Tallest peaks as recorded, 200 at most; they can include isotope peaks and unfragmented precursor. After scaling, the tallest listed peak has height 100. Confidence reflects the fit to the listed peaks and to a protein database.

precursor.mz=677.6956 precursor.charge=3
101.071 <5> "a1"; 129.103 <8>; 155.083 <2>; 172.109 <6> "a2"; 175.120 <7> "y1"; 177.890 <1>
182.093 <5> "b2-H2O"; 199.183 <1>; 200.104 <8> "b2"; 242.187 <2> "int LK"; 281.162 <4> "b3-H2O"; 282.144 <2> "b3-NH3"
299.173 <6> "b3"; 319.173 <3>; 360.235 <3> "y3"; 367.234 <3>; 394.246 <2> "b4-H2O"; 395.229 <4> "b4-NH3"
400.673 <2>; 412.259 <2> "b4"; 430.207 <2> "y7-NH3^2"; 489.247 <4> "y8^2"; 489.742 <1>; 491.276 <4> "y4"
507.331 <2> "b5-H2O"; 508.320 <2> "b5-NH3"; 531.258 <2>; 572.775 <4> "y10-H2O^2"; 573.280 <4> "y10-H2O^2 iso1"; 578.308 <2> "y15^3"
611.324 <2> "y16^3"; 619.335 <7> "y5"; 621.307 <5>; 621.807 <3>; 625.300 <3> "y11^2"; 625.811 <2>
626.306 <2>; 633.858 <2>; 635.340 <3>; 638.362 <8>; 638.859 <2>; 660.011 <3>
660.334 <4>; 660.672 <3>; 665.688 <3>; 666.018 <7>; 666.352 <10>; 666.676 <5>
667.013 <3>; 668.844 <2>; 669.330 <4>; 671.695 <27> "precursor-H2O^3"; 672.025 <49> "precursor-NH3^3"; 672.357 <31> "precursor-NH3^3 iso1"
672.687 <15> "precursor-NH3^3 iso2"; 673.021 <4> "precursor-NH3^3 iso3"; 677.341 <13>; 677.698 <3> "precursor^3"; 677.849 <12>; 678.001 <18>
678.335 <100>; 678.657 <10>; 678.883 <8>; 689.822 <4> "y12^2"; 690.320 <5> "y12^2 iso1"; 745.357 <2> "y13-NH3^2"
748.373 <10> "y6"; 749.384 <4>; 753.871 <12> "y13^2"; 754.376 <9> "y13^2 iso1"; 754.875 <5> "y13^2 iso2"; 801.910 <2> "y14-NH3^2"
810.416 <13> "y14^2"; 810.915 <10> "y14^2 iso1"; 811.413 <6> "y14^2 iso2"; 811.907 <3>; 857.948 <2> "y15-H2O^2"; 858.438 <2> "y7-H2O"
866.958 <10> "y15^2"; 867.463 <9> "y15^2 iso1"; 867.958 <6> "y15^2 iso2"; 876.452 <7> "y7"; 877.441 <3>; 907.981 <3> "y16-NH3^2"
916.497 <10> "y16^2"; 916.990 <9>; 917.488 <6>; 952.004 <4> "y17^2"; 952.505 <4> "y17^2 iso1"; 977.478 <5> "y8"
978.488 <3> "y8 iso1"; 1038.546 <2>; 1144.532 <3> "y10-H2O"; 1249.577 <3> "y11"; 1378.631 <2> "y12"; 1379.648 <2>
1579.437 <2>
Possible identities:
* QAVILKESGQTQEQMGKR	near certain, 99%
Mods: none; Chemical formula: C84H147N27O29S; Mass error: +3.5 ppm; Cleavages seen: 14 of 17; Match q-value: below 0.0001; Protein match: RNA polymerase sigma factor, region 3/4 (DEACI_0538, A0A8S0WL96)

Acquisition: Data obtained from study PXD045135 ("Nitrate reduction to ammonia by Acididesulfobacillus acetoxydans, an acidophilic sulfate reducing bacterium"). The sample under study is from Acididesulfobacillus acetoxydans. Digest: trypsin. Measured on Orbitrap Exploris 480 (HCD).